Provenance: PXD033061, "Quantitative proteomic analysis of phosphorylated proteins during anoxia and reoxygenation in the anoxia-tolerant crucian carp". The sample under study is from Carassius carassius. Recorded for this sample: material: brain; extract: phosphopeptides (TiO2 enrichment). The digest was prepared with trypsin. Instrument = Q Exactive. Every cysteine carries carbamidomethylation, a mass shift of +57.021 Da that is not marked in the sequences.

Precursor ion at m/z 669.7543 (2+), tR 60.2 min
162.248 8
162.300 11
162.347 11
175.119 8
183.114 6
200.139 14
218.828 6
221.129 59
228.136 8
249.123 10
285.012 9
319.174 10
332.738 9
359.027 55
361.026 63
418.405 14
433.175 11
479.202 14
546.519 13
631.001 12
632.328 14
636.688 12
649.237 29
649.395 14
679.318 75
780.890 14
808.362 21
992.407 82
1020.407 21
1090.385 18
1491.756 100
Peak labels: 175.119 y1, 319.174 y3, 479.202 y4, 679.318 y6, 808.362 y7, 1090.385 y9, 249.123 b2, 992.407 y9-H3PO4, 433.175 b4-H3PO4, 221.129 a2
Sequence: TFS[Phospho]DESLCSGR
Posterior probability: 0.99
Chemical formula: C50H80N15O24PS; Precursor error: -1.4 ppm; Matched intensity: 41%; Backbone bonds with an ion: 6 of 10; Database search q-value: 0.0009